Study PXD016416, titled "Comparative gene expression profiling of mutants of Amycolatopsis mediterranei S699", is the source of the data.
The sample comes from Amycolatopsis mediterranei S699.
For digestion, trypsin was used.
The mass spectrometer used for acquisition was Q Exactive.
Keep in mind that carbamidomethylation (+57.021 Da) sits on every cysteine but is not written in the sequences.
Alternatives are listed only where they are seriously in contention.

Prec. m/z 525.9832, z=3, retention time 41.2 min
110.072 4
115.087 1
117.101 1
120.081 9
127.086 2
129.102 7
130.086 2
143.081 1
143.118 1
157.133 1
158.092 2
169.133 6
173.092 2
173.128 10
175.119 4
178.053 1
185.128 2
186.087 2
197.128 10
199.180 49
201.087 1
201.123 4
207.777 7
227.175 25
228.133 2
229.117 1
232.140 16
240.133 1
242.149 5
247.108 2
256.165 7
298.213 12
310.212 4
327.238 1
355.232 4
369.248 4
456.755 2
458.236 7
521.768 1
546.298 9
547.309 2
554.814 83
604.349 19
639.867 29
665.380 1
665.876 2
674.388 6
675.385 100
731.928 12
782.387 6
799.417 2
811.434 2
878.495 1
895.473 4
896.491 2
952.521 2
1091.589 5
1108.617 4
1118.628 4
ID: LLAAVPVLGQRPEGR
Confidence in the match: 0.99
PTMs: none | Molecular formula: C70H122N22O19 | Matched intensity: 84% | Protein match: Dipeptide/oligopeptide/nickel ABC transporter ATPase (RAM_41225, A0A9R0P5P4) | Organism: Amycolatopsis mediterranei | Measured neutral mass: 1574.928 Da | Residues whose order the peaks leave open: P6-V7, G9-R11, P12-E13
What each peak is:
ion	m/z
int. AA-CO	115.09
int. AA	143.08
int. LA-CO	157.13
y1-NH3	158.09
int. VP-CO	169.13
y1	175.12
int. LA	185.13
int. GQ	186.09
int. VP	197.13
a2	199.18
b2	227.18
y2	232.14
int. AAV	242.15
int. LAA	256.17
b3	298.21
int. PVL	310.21
int. LAAV	355.23
b4	369.25
y8++	456.76
y4	458.24
y10-NH3++	546.30
y10++	554.81
y11++	604.35
y12++	639.87
y13++	675.39
y14++	731.93
y7-NH3	782.39
y7	799.42
y8-NH3	895.47
y10-NH3	1091.59
y10	1108.62